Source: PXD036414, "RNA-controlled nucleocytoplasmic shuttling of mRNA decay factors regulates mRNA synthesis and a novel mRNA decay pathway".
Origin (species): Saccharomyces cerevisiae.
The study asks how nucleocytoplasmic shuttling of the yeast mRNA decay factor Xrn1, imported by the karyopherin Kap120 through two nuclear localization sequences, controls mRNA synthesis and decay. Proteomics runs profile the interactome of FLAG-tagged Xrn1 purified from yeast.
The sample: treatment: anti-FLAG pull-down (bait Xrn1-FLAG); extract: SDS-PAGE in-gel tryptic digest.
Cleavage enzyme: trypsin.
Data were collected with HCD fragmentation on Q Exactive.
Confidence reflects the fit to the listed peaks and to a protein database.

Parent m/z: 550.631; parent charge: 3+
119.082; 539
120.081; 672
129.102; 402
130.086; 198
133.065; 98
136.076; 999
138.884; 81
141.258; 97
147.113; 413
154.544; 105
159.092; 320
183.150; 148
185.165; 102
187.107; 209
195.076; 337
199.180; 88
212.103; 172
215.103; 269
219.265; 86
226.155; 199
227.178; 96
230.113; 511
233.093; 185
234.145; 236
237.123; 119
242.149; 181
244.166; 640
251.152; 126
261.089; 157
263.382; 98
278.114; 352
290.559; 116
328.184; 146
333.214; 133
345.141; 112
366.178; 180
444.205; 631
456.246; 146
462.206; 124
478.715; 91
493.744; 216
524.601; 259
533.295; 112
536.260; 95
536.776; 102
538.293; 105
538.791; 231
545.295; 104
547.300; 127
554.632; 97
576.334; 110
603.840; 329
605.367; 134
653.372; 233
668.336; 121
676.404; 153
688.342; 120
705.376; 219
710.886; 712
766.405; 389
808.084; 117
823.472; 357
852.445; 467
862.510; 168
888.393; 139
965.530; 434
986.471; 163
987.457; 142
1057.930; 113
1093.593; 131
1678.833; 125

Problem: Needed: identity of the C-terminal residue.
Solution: Lysine, symbol K.

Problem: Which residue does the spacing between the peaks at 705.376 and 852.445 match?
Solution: Peak-to-peak difference 147.069; matches phenylalanine (F), residue mass 147.068.

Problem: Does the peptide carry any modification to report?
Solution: No modification to report.

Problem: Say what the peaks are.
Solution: 120.081: imm F; 129.102: y1-H2O; 130.086: y1-NH3; 147.113: y1; 187.107: int(VS); 212.103: b2-H2O; 215.103: int(DV); 230.113: b2; 234.145: y2; 242.149: int(IQ); 328.184: int(DVI); 333.214: y3; 345.141: b3; 444.205: b4; 456.246: int(QDVI); 538.293: y9-H2O^2; 547.300: y9^2; 576.334: y5; 603.840: y10^2; 653.372: y11^2; 705.376: y6; 710.886: y12^2; 766.405: y13-NH3^2; 852.445: y7; 965.530: y8; 1093.593: y9

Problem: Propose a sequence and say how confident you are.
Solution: TQDVIQLFEKDVSK
Posterior probability: 99%

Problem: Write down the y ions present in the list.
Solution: y1, y2, y3, y5, y6, y7, y8, y9, y10, y11 and y12.

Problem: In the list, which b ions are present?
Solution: b2, b3 and b4.

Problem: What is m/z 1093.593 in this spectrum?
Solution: What appears at m/z 1093.593 is y9, namely the last 9 residues (QLFEKDVSK), charge 1+.